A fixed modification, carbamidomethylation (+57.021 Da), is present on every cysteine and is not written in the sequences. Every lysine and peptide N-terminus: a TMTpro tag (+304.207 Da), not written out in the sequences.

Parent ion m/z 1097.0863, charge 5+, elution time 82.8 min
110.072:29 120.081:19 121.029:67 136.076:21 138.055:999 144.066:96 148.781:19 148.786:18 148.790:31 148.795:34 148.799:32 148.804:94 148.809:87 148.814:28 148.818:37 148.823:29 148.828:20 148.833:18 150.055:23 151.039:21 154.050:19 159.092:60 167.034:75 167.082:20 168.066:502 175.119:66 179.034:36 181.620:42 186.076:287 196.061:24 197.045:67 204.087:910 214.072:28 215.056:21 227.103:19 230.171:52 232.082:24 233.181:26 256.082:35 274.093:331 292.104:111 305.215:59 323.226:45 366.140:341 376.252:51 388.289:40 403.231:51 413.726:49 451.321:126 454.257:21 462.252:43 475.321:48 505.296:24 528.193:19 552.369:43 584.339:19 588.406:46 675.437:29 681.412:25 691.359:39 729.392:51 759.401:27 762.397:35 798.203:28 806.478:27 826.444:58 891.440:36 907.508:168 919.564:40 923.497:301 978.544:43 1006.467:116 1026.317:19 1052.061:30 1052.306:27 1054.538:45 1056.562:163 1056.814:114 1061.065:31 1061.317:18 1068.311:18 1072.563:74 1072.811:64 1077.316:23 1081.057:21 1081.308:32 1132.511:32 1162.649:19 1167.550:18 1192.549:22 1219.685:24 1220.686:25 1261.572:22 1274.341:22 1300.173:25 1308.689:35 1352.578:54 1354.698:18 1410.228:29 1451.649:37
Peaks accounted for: -
Best candidate: none found
Observed mass: 5480.395 Da

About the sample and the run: Biological source: Mus musculus. Conditions of this sample: strain: C57BL/6J; material: substantia nigra; extract: phosphopeptide enrichment (Fe-NTA); method: TMTpro multiplex, Orbitrap LC-MS/MS; mixed conditions: alpha-synuclein monomer or preformed fibril injection, normoxia (21% oxygen) or hypoxia (11% oxygen). The proteins underwent trypsin digestion. The fragments were produced by HCD.